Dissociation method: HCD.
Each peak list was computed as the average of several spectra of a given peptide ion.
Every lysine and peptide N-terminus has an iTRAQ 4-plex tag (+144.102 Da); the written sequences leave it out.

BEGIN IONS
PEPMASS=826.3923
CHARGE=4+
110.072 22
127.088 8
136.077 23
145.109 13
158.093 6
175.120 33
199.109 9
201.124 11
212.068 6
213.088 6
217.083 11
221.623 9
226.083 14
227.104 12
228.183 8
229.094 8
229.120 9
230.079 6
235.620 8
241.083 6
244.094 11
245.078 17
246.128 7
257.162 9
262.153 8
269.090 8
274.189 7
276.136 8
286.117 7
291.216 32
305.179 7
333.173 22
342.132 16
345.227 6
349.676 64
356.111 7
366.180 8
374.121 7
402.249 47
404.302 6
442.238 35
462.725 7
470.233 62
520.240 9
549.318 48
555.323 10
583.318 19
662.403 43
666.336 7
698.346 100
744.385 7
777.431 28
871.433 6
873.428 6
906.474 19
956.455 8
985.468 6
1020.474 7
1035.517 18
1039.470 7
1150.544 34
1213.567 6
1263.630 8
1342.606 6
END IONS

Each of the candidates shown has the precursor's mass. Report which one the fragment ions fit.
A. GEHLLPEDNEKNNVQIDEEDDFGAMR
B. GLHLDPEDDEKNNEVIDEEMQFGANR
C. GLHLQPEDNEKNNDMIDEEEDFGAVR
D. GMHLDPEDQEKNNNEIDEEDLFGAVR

The answer is D.

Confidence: confident
Peak identities: {"110.072": "imm. H", "145.109": "whole tag", "158.093": "y1-NH3", "175.120": "y1", "199.109": "int. PE-CO", "201.124": "int. LD-CO", "213.088": "int. DP", "217.083": "int. ED-CO", "227.104": "int. PE", "229.094": "int. NN", "229.120": "int. LD", "235.620": "b3^2+", "244.094": "int. DQ", "245.078": "int. ED", "257.162": "y2-NH3", "274.189": "y2", "276.136": "int. FGA", "305.179": "a2", "333.173": "b2", "342.132": "int. DPE", "345.227": "y3", "349.676": "b5^2+", "356.111": "int. DEE-H2O", "366.180": "int. HLD", "374.121": "int. DEE", "402.249": "y4", "442.238": "a3", "462.725": "b7^2+", "470.233": "b3", "520.240": "b8^2+", "549.318": "y5", "555.323": "a4", "583.318": "b4", "662.403": "y6", "698.346": "b5", "777.431": "y7", "871.433": "int. PEDQEK", "906.474": "y8", "1020.474": "b15^2+", "1035.517": "y9", "1039.470": "b8", "1150.544": "y10", "1263.630": "y11"}